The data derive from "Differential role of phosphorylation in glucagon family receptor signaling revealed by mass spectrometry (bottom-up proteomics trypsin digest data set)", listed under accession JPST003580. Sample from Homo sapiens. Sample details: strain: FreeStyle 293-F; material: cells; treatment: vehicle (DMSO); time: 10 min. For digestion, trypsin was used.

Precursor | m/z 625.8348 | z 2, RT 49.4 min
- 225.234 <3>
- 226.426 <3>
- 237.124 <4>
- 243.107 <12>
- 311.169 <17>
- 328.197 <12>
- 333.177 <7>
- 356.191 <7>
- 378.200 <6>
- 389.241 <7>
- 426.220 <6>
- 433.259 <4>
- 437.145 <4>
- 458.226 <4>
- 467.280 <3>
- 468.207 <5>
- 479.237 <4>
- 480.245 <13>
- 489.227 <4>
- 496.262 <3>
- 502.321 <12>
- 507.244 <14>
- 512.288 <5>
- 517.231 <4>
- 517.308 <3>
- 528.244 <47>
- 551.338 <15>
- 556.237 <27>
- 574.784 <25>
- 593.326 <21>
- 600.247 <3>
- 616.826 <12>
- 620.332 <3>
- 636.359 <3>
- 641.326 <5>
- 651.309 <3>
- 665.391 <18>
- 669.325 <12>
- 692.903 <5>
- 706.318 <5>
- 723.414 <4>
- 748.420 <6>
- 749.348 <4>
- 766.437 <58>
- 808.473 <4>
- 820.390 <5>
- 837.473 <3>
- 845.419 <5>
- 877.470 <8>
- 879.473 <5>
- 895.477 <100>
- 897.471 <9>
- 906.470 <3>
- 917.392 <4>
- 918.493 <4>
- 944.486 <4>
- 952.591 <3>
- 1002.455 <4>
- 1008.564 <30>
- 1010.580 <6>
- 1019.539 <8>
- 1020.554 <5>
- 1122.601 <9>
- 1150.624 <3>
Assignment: GANIETYLLEK (secure, 99%)
PTMs: none | Chemical formula: C56H91N13O19 | Error: -0.3 ppm | Backbone bonds with an ion: 7 of 10 | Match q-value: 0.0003 | Cleavage: one end was not made by the enzyme | Order not fixed by the main ion series: G1-A2, L9-K11
Fragment ions:
- 225.234 <3> (unknown)
- 226.426 <3> (unknown)
- 237.124 <4> (unknown)
- 243.107 <12> (b3)
- 311.169 <17> (unknown)
- 328.197 <12> (a4)
- 333.177 <7> (unknown)
- 356.191 <7> (b4)
- 378.200 <6> (int. TYL)
- 389.241 <7> (y3)
- 426.220 <6> (unknown)
- 433.259 <4> (unknown)
- 437.145 <4> (unknown)
- 458.226 <4> (int. NIET)
- 467.280 <3> (unknown)
- 468.207 <5> (b5-NH3)
- 479.237 <4> (unknown)
- 480.245 <13> (unknown)
- 489.227 <4> (unknown)
- 496.262 <3> (y8-NH3++)
- 502.321 <12> (y4)
- 507.244 <14> (int. IETY)
- 512.288 <5> (unknown)
- 517.231 <4> (unknown)
- 517.308 <3> (unknown)
- 528.244 <47> (unknown)
- 551.338 <15> (unknown)
- 556.237 <27> (unknown)
- 574.784 <25> (unknown)
- 593.326 <21> (unknown)
- 600.247 <3> (unknown)
- 616.826 <12> (p-H2O++)
- 620.332 <3> (unknown)
- 636.359 <3> (unknown)
- 641.326 <5> (unknown)
- 651.309 <3> (unknown)
- 665.391 <18> (y5)
- 669.325 <12> (unknown)
- 692.903 <5> (unknown)
- 706.318 <5> (unknown)
- 723.414 <4> (unknown)
- 748.420 <6> (y6-H2O)
- 749.348 <4> (b7)
- 766.437 <58> (y6)
- 808.473 <4> (unknown)
- 820.390 <5> (unknown)
- 837.473 <3> (unknown)
- 845.419 <5> (b8-NH3)
- 877.470 <8> (y7-H2O)
- 879.473 <5> (unknown)
- 895.477 <100> (y7)
- 897.471 <9> (unknown)
- 906.470 <3> (unknown)
- 917.392 <4> (unknown)
- 918.493 <4> (unknown)
- 944.486 <4> (unknown)
- 952.591 <3> (unknown)
- 1002.455 <4> (unknown)
- 1008.564 <30> (y8)
- 1010.580 <6> (unknown)
- 1019.539 <8> (unknown)
- 1020.554 <5> (unknown)
- 1122.601 <9> (y9)
- 1150.624 <3> (unknown)